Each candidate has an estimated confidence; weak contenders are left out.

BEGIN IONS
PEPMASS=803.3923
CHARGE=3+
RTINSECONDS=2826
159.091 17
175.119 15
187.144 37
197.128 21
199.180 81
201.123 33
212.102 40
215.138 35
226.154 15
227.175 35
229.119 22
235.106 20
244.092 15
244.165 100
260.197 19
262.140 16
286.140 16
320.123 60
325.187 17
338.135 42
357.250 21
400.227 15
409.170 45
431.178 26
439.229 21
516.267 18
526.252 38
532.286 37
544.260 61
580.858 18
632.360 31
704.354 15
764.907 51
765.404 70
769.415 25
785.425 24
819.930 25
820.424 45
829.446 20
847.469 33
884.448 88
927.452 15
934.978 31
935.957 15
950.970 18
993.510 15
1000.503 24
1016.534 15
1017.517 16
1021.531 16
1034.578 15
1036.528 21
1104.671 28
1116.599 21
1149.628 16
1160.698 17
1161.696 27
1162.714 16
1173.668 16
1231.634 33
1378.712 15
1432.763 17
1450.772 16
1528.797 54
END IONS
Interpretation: SSYAVEDQPTVDSFLHSLGLDK
Posterior probability: 90%
Modifications: none | Molecular formula: C106H162N26O38 | Theoretical neutral mass: 2407.1543 Da | Precursor error: +0.3 ppm | Bond coverage: 9 of 21 | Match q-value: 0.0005 | Observed mass: 2407.155 Da
Peak assignments: y(2)+ at 262.140; y(6)+ at 632.360; y(7)+ at 769.415; y(10)+ at 1116.599; y(11)+ at 1231.634; y(14)+ at 1528.797; y(14)++ at 764.907; y(17)++ at 950.970; y(18)++ at 1000.503; b(3)+ at 338.135; b(4)+ at 409.170; y(15)-H2O++ at 819.930; y(15)-NH3++ at 820.424; b(3)-H2O+ at 320.123; int GLD at 286.140; y(14)++ isotope at 765.404

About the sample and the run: Sample species: Nicotiana benthamiana. Sample conditions: material: leaf. enzyme=trypsin. Mass spectrometer Q Exactive, fragmentation HCD.